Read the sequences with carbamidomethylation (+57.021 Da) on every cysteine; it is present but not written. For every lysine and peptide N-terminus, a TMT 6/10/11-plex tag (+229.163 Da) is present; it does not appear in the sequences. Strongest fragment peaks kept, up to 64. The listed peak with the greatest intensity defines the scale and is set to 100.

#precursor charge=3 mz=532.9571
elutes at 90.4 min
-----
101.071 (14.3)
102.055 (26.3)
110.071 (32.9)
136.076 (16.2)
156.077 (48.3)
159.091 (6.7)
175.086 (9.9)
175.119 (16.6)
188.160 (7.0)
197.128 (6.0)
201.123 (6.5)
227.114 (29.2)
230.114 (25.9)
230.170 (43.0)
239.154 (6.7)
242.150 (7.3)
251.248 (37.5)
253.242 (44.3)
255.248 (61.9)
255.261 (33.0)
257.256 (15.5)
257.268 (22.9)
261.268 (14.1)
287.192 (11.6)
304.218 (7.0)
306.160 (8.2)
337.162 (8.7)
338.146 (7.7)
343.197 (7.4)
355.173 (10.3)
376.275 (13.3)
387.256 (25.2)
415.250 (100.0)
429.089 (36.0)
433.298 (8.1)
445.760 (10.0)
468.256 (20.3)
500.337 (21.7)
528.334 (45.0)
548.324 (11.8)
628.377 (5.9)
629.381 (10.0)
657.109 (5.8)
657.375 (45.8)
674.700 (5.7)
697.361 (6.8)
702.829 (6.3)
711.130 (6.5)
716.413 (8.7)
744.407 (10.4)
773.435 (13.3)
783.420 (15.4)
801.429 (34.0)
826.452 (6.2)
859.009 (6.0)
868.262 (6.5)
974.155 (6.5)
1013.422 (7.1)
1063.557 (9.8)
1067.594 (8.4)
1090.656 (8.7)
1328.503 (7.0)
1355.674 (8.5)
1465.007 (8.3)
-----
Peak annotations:
y1 156.077
y2 227.114
y3 355.173
y4 468.256
y6 697.361
b1 287.192
b2 415.250
b3 528.334
b4 657.375
b5 744.407
b6 801.429
y3-H2O 337.162
y3-NH3 338.146
b6-H2O 783.420
a2 387.256
a3 500.337
a4 629.381
a5 716.413
a6 773.435
internal VT 201.123
internal TQ 230.114
internal QL 242.150
internal TQL 343.197
immonium Q 101.071
immonium E 102.055
immonium H 110.071
whole tag 230.170
Peptide: GQLESGVTQLQAH
How sure: secure
Mods: only the fixed ones
Monoisotopic mass: 1595.8470 Da
Precursor error: +1.5 ppm
Explained intensity: 56%
Backbone bonds with an ion: 11 of 12
Precursor neutral mass: 1595.849 Da
Cleavage: one end was not made by the enzyme

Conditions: Source species: Cyprinodon variegatus. Conditions of this sample: run type: fraction series; material: liver; sex: male; TMT mix: 5 ethinyl estradiol 100 ng/L pools and 5 solvent control (DMSO) pools; time: 7 days exposure. Proteolysis was carried out with trypsin. The instrument used was LTQ Orbitrap Elite.